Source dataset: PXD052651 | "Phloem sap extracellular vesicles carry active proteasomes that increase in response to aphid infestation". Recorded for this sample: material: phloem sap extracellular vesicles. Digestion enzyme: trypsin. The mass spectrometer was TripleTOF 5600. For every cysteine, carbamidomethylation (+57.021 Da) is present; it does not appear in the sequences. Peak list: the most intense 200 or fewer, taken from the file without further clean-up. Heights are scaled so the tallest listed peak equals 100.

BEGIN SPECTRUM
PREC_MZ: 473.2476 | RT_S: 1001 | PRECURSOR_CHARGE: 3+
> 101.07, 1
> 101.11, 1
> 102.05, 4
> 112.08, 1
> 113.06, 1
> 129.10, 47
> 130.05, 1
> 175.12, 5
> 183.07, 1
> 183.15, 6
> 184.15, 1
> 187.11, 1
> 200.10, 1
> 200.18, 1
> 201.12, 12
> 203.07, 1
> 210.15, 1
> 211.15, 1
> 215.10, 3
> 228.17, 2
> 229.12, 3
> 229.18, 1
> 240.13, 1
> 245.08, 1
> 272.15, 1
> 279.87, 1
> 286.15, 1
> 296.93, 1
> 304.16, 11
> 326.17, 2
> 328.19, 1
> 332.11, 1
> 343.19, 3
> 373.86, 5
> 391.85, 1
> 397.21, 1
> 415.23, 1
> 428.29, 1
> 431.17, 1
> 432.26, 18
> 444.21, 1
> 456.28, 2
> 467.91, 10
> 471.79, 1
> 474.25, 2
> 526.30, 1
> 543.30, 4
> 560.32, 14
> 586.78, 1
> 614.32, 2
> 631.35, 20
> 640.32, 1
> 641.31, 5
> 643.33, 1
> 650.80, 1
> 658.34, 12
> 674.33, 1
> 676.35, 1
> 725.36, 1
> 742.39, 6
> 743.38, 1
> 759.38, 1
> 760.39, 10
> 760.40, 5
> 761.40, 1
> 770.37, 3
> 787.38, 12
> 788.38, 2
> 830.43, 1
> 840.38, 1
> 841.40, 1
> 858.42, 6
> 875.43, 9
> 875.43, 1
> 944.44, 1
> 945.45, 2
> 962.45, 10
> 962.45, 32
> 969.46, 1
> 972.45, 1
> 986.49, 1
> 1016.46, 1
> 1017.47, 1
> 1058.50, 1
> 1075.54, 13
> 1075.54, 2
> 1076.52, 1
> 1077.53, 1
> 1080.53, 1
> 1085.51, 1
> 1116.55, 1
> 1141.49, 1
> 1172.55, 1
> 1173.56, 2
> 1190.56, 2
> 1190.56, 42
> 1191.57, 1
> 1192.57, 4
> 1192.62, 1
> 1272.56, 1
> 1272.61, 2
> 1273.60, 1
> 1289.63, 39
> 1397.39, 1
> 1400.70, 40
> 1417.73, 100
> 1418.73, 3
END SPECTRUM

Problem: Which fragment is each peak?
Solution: 175.12 y1; 304.16 y2; 432.26 y3; 560.32 y4; 631.35 y5; 760.40 y6; 875.43 y7; 962.45 y8; 1075.54 y9; 1190.56 y10; 1289.63 y11; 228.17 b2; 343.19 b3; 456.28 b4; 658.34 b6; 787.38 b7; 858.42 b8; 986.49 b9; 286.15 y2-18; 415.23 y3-17; 543.30 y4-17; 272.15 y4-17^2; 614.32 y5-17; 742.39 y6-18; 944.44 y8-18; 1058.50 y9-17; 1172.55 y10-18; 586.78 y10-18^2; 1272.61 y11-17; 211.15 b2-17; 326.17 b3-17; 526.30 b5-17; 640.32 b6-18; 641.31 b6-17; 770.37 b7-17; 841.40 b8-17; 969.46 b9-17; 101.11 a1; 200.18 a2; 759.38 a7; 830.43 a8; 1417.73 p; 187.11 VD-28 internal; 200.10 AQ internal; 201.12 IS internal; 203.07 SD internal; 215.10 VD internal; 229.12 DI internal; 245.08 DE internal; 328.19 VDI internal; 101.07 imm(Q); 102.05 imm(E); 229.18 b2 13C; 761.40 y6 13C; 788.38 b7 13C; 1191.57 y10 13C; 1418.73 p 13C

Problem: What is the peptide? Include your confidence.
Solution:
#1 KVDISDEAQKER 99%

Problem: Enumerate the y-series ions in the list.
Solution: y1, y2, y3, y4, y5, y6, y7, y8, y9, y10 and y11.

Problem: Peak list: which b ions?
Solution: b2, b3, b4, b6, b7, b8 and b9.

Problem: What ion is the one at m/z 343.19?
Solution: m/z 343.19, ion b3, the first 3 residues (KVD), charge 1+.

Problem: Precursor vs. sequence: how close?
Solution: Calc. m/z 473.2476, error +0.1 ppm.